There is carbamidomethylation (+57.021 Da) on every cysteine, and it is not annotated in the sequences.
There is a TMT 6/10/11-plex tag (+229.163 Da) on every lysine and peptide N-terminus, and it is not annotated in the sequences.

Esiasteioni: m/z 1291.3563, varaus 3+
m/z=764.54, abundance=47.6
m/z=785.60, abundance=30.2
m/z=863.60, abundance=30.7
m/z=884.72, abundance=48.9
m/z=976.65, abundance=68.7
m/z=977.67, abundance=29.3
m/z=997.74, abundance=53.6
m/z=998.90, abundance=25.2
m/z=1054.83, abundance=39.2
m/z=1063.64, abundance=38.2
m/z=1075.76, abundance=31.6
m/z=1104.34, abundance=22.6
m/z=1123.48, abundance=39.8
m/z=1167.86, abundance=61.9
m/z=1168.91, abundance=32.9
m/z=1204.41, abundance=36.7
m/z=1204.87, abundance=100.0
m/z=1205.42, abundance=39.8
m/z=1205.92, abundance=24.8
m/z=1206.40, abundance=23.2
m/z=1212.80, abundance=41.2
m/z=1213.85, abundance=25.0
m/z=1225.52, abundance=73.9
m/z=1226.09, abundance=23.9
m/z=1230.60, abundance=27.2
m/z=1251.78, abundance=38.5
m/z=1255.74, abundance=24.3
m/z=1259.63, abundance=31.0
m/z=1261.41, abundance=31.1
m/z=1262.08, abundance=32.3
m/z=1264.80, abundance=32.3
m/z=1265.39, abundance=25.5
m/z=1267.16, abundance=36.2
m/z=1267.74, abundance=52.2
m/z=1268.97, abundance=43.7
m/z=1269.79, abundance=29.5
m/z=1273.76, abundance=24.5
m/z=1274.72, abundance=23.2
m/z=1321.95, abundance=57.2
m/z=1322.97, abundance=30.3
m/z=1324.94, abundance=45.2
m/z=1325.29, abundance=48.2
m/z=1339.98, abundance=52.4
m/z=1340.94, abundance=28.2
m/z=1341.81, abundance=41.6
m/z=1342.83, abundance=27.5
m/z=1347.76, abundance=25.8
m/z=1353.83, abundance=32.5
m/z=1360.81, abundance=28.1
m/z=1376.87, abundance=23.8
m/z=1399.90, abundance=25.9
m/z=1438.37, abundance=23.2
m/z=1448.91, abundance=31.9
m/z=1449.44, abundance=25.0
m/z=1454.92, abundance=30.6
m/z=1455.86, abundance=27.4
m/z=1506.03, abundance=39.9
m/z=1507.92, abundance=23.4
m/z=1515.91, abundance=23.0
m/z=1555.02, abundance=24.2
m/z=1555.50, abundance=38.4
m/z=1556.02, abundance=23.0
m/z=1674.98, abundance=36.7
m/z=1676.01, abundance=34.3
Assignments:
| m/z | ion |
|---|---|
| 764.54 | y6 |
| 863.60 | y7 |
| 976.65 | y8 |
| 1075.76 | y9 |
| 1212.80 | y10 |
| 1341.81 | y11 |
| 1454.92 | y12 |
| 1674.98 | y14 |
| 1267.16 | y23²⁺ |
| 1438.37 | y27²⁺ |
| 785.60 | b6 |
| 884.72 | b7 |
| 997.74 | b8 |
| 1054.83 | b9 |
| 1167.86 | b10 |
| 1339.98 | b12 |
| 1448.91 | b27²⁺ |
| 1555.02 | b29²⁺ |
| 1321.95 | b12-H2O or b25-H2O²⁺ |
| 977.67 | y8 isotope |
| 998.90 | b8 isotope |
| 1168.91 | b10 isotope |
| 1213.85 | y10 isotope |
| 1340.94 | b12 isotope |
| 1342.83 | y11 isotope |
| 1455.86 | y12 isotope |
| 1676.01 | y14 isotope |
Leading candidate: QLGSLGVLGITAPVQYGGSGLGYLEHVLVMEEISR
Chance of being right: 90%
Next best: none
Modifications: only the fixed ones; Elemental formula: C171[13C]4H284N43[15N]O52S; Calculated mass: 3871.0757 Da; Precursor mass error: -7.4 ppm; Explained intensity: 44%; Species: Mus musculus; Order taken from the database: Q1-G6, T11-A12, P13-L21, G22-Y23, M30-R35

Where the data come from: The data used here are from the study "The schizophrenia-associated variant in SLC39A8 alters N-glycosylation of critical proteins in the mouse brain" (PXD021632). The sample originates from Mus musculus. The sample: material: cerebral cortex; time: adult; extract: N-glycopeptides (HILIC and multi-lectin enrichment, PNGase F deglycosylated); fraction: 15. Protein cleavage by trypsin. Tandem mass spectra were obtained on Orbitrap Fusion Lumos by means of CID fragmentation. Expect fragment mass errors of up to 0.5 m/z.